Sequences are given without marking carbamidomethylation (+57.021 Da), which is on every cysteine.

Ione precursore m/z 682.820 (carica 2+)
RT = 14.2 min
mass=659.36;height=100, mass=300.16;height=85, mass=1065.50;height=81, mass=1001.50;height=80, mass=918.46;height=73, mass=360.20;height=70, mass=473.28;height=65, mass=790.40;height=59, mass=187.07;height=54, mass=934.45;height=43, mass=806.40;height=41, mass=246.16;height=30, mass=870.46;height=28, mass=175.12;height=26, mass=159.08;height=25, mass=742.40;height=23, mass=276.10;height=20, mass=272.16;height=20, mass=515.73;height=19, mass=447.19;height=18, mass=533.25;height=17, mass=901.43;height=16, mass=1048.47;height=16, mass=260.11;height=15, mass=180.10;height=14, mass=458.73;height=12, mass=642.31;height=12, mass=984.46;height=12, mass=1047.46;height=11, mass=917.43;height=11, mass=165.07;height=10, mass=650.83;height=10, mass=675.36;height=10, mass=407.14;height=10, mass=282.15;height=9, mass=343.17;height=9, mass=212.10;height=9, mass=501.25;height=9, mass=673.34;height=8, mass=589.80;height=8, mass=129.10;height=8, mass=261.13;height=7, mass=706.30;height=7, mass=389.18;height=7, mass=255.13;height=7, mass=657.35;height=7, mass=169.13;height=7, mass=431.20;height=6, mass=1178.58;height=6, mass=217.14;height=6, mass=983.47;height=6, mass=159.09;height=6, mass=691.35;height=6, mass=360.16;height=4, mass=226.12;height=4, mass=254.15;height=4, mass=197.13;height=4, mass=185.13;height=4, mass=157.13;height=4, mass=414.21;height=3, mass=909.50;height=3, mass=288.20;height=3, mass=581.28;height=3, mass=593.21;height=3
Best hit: DAIM(+15.99)QMWLNAR (70%); alternatively DAIMQM(+15.99)WLNAR (15%)
Positional isomers that this scan does not fully resolve.
From protein: Plasmalemma vesicle-associated protein (PLVAP, Q9BX97); Protein positions: 96-106; Protein's organism: Homo sapiens; Measured neutral mass: 1363.625 Da
Peaks accounted for, taking the likeliest candidate: 157.13 int AI-28 | 159.08 a2 | 159.09 immonium W | 175.12 y1 | 185.13 int AI | 187.07 b2 | 246.16 y2 | 260.11 int QM | 261.13 int IM(+15.99) | 272.16 a3 | 276.10 int M(+15.99)Q | 282.15 b3-18 | 300.16 b3 | 343.17 y3-17 | 360.20 y3 | 389.18 int IM(+15.99)Q | 407.14 int M(+15.99)QM | 414.21 int WLN | 447.19 b4 | 473.28 y4 | 501.25 y8-64^2 | 533.25 y8^2 | 581.28 y9-17^2 | 589.80 y9^2 | 650.83 precursor-64^2 | 659.36 y5 | 790.40 y6 | 901.43 y7-17 | 918.46 y7 | 1001.50 y8-64 | 1048.47 y8-17 | 1065.50 y8 | 1178.58 y9

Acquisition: The sample was sourced from Homo sapiens. The digest was prepared with trypsin. Method used for fragmentation: HCD.